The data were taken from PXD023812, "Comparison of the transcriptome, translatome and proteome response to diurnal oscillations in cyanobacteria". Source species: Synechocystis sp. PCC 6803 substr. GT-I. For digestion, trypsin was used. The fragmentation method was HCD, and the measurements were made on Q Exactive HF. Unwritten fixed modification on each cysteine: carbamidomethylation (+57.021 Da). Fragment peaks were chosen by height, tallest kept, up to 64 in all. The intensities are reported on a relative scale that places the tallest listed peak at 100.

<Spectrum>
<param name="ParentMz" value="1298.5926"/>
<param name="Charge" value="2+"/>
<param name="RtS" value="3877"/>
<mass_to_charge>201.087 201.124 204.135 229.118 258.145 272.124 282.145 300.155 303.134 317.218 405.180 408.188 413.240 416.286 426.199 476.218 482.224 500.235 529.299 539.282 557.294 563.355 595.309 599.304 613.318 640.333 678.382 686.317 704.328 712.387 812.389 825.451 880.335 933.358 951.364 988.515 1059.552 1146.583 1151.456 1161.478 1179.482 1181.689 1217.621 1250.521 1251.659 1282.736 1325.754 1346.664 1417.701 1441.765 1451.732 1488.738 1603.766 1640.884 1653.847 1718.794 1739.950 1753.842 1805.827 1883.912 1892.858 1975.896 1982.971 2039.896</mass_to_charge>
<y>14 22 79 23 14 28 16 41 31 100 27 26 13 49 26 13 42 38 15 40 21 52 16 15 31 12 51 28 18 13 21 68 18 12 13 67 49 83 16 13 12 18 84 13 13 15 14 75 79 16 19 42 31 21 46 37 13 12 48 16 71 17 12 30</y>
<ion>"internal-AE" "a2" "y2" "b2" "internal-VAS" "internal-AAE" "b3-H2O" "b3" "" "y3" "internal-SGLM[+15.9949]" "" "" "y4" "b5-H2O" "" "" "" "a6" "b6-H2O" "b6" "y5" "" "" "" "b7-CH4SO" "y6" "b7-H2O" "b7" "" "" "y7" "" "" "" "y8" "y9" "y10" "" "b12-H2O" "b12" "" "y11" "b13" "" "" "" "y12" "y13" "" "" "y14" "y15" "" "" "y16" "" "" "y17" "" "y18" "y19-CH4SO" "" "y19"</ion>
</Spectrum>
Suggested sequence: EVASGLM[+15.9949]SSDDAAEASAYFDFVIGK
Confidence in the match: almost certain
Other possibilities: -
Modified residues: oxidation on M7
Calculated mass: 2595.1687 Da
Intensity explained: 74%
Cleavages seen: 20 of 24
Protein's organism: Synechocystis sp.
Observed mass: 2595.171 Da
Residues the ladder does not order: E1-V2, S4-L6, G24-K25